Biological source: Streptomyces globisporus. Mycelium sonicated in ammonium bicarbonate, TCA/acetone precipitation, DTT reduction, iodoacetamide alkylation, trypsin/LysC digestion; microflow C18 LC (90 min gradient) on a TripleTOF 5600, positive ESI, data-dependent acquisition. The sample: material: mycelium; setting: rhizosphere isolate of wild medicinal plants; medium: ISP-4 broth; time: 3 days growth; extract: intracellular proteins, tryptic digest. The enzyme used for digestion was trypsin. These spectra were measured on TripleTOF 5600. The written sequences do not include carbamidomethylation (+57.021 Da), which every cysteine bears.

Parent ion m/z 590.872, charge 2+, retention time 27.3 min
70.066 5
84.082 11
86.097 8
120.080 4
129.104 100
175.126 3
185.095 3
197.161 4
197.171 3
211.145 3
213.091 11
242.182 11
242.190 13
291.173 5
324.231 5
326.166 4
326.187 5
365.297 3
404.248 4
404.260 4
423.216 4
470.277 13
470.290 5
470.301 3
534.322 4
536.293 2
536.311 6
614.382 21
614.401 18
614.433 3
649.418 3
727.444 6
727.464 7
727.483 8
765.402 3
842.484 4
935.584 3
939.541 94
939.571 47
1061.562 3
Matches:
  LKPDIPLIGSK (confidence 90%)
PTMs: none
Chemical formula: C55H97N13O15
Monoisotopic mass: 1179.7227 Da
Bond coverage: 6 of 10
Species: Streptomyces globisporus
Neutral mass: 1179.729 Da
Order not shown by the fragments: P6-L7, I8-K11
What each peak is:
y4 404.248
y6 614.382
y7 727.464
y8 842.484
y9 939.541
y9++ 470.277
y10++ 534.322
b2 242.182
internal PDI 326.166
immonium P 70.066
immonium L/I 86.097